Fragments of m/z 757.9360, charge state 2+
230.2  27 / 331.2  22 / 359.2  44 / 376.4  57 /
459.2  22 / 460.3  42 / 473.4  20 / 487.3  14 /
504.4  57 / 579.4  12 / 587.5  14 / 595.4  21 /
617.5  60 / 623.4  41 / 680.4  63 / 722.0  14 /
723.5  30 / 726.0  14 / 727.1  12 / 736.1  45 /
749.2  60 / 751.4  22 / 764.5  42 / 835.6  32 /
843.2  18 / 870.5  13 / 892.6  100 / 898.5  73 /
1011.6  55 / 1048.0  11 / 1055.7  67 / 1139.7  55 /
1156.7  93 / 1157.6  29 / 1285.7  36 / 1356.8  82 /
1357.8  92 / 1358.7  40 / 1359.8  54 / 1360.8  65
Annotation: 331.2 a1, 359.2 b1, 376.4 y1, 460.3 b2, 487.3 y2-NH3, 504.4 y2, 595.4 a3, 617.5 y3, 623.4 b3, 680.4 b4, 749.2 precursor-H2O^2+, 751.4 b5, 764.5 y4, 835.6 y5, 870.5 a6, 892.6 y6, 898.5 b6, 1011.6 b7, 1055.7 y7, 1139.7 b8, 1156.7 y8, 1157.6 y8 M+1
Interpretation: [+229.1629]-ETYGAFLQK[+229.1629] (confidence 99%)
Mods: a TMT 6/10/11-plex tag on the N-terminus and a TMT 6/10/11-plex tag on K9; Calculated monoisotopic mass: 1513.8546 Da; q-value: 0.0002; Source protein: Exocyst complex component 7 (EXOC7, Q9UPT5); Position in protein: 694-702; Taxon: Homo sapiens; Observed mass: 1513.857 Da; Order taken from the database: none

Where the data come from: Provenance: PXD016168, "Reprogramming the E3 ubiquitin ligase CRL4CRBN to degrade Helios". Organism of origin: Homo sapiens. Sample details: run type: fraction series; strain: Jurkat; material: cells; health: T-cell acute lymphoblastic leukemia cell line; time: 4 hours; tmt channels: vehicle (DMSO) x3, ALV1 1 µM, ALV2 1 µM; fraction: 9. The digest was prepared with trypsin. Run on Orbitrap Fusion Lumos, fragmented with CID. Expect fragment mass errors of up to 0.5 m/z.